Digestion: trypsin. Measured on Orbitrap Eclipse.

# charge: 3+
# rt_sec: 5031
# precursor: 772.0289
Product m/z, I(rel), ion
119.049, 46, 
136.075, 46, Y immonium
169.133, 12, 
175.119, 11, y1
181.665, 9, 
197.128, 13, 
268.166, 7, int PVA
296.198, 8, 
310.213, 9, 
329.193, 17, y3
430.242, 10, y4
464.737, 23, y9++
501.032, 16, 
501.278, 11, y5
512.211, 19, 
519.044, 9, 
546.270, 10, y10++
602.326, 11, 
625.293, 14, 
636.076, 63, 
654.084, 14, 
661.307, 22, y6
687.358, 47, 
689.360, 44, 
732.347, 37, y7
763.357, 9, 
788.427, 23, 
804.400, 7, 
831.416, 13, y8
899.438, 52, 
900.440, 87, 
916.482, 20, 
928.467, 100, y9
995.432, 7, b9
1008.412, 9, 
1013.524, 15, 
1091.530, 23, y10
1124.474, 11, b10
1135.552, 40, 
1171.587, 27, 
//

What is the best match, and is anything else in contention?
EYSDTQSLAEVYPVAC(cam)ATPGR
Match confidence: confident, 99%
Competing matches: n/a